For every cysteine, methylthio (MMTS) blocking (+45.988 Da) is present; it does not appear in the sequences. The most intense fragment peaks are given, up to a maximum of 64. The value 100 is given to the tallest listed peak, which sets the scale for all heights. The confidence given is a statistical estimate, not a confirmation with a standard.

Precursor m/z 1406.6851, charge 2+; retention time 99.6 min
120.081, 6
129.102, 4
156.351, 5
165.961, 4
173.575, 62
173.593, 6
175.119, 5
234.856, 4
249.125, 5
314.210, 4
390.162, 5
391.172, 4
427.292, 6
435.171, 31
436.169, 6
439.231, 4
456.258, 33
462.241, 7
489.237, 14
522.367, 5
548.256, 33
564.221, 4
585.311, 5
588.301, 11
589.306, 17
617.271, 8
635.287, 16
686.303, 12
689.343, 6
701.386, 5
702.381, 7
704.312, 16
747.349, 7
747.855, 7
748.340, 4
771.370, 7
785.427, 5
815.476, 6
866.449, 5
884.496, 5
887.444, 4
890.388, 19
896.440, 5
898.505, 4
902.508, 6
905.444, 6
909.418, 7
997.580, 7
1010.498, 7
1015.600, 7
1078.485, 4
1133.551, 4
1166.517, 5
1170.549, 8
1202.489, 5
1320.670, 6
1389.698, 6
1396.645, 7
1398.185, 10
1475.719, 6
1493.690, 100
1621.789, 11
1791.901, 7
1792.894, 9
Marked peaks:
| m/z | ion |
|---|---|
| 175.12 | y1 +R |
| 456.26 | y4 +PPS |
| 771.37 | y7 +GEE |
| 1170.55 | y12 |
| 1396.65 | y14 +PE |
| 1493.69 | y15 +P |
| 747.35 | y15(2+) |
| 1621.79 | y16 +K |
| 1791.90 | y18 +GL |
| 896.44 | y18(2+) |
| 435.17 | b4 |
| 548.26 | b5 +L |
| 635.29 | b6 +S |
| 439.23 | y4-NH3 |
| 887.44 | y18-H2O(2+) |
| 617.27 | b6-H2O |
| 704.31 | b7-H2O |
| 890.39 | b8-H2O |
| 1398.19 | p-NH3(2+) |
| 120.08 | imm(F) |
| 747.86 | y15(2+) M+1 |
| 1792.89 | y18 M+1 |
Putative peptide: (+42.01)-MFGGLSSWLGLKPPEGAAAEGEEPPSR, probable, 90%
Elemental formula: C125H190N32O40S
Backbone bonds with an ion: 11 of 26
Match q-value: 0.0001
Measured neutral mass: 2811.356 Da
Order not fixed by the main ion series: M1-G4, S7-L9, G10-L11, P14-E15, G16-E20, G21-E23, P24-S26

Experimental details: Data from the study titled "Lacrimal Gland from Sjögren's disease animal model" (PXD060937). Sample from Mus musculus. Conditions of this sample: material: lacrimal gland; strain: NOR/LtJ (NOD-derived); health: Sjögren's disease model (dry eye); time: 38 weeks of age; extract: urea lysate, S-Trap tryptic digest. Protease: trypsin. The spectra come from Orbitrap Fusion ETD, and fragmentation was by HCD.